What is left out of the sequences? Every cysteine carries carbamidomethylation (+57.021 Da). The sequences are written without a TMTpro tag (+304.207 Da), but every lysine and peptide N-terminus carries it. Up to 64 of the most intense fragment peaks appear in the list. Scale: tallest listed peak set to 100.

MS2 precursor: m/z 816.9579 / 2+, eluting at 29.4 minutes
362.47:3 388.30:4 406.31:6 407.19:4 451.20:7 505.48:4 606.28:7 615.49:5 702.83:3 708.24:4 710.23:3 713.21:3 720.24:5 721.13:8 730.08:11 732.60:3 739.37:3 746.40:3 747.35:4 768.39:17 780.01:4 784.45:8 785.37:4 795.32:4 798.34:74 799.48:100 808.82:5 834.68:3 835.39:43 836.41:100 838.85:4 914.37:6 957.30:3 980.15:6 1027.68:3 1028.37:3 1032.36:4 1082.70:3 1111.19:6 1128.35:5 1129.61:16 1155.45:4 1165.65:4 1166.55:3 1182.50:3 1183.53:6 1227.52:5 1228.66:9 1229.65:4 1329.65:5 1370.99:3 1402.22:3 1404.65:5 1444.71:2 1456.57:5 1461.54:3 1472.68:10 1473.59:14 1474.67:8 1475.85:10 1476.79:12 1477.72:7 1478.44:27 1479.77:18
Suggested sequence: TVTNDPSYK [almost certain]
Elemental formula: C60[13C]14H119N13[15N]4O23; Theoretical neutral mass: 1631.9016 Da; Mass error: -0.2 ppm; Intensity explained: 23%; Cleavages seen: 5 of 8; Species: Mus musculus; Order taken from the database: V2-T3, P6-Y8
Peak annotations:
406.31 b1
451.20 y1
606.28 b3
720.24 b4
798.34 y4
835.39 b5
914.37 b6-H2O
1182.50 b8
1227.52 y8

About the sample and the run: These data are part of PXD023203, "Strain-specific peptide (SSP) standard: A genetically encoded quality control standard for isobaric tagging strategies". The sample was prepared from Mus musculus. Conditions of this sample: material: liver; mixed channels: liver from 8 mouse strains (129S1/SvImJ, A/J, C57BL/6J, CAST/EiJ, NOD/ShiLtJ, NZO/HlLtJ, PWK/PhJ, WSB/EiJ). The digest was prepared with trypsin. The mass spectrometer used was Orbitrap Eclipse, with CID as the fragmentation method. Fragment m/z values are accurate only to about 0.5.